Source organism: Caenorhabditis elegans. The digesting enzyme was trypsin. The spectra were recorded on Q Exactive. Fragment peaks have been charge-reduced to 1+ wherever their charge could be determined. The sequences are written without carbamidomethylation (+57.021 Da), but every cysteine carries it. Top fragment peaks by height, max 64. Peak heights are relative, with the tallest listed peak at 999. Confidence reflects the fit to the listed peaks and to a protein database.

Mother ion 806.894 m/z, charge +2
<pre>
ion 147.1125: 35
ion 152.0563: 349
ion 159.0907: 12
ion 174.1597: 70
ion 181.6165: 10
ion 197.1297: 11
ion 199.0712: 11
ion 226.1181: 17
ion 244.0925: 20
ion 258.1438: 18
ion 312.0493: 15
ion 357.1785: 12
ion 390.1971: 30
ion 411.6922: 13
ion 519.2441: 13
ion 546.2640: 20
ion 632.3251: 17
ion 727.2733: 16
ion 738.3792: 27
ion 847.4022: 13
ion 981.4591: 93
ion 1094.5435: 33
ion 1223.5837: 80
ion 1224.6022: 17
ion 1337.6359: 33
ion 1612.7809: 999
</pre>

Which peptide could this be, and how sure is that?
1. [Gln->pyro-Glu]-QIRDLENELENEK, probability 0.99

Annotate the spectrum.
147.1125: y1
197.1297: a2
258.1438: y2-H2O
390.1971: y3
519.2441: y4
632.3251: y5
738.3792: b6
981.4591: b8
1094.5435: b9
1223.5837: b10
1337.6359: b11
1612.7809: precursor